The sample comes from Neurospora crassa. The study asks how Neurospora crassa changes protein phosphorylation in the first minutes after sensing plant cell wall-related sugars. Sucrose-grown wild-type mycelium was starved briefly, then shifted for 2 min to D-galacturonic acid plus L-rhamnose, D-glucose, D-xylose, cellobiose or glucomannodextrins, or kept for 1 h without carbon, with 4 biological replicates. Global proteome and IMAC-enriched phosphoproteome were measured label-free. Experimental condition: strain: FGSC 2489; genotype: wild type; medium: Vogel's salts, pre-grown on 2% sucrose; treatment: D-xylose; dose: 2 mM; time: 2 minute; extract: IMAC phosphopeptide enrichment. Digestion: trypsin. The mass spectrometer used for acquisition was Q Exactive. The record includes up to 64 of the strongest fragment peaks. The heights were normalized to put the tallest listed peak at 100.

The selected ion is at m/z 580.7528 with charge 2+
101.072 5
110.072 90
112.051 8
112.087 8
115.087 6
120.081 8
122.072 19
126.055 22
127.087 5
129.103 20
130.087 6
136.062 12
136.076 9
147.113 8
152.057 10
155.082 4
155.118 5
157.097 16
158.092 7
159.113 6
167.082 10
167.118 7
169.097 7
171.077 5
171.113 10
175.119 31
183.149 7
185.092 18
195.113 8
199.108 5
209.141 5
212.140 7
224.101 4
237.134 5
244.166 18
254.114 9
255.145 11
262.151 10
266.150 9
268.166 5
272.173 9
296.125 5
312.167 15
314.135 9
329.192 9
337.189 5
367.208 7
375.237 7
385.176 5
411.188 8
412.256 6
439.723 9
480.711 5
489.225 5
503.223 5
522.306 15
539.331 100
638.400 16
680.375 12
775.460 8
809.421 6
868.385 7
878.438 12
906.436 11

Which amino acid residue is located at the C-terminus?
R = arginine.

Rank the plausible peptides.
SPS[+79.9663]ETGFISR
Match probability: 95%
Not ruled out: none

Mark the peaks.
175.119 is y1 | 185.092 is b2 | 157.097 is a2 | 522.306 is y4 | 878.438 is y8-98 | 680.375 is y6 | 167.082 is b2-18 | 262.151 is y2 | 439.723 is y8-98^2 | 254.114 is b3-98 | 120.081 is imm. F | 112.087 is imm. R-17 | 375.237 is y3 | 158.092 is y1-17 | 809.421 is y7

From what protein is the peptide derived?
Uncharacterized protein (NCU04661, Q7S3B3), residues 804 to 813.

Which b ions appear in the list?
b2.

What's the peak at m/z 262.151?
m/z 262.151 is y2: the last 2 residues (SR), charge 1+.

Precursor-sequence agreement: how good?
0.0 ppm, based on a calculated m/z of 580.7528.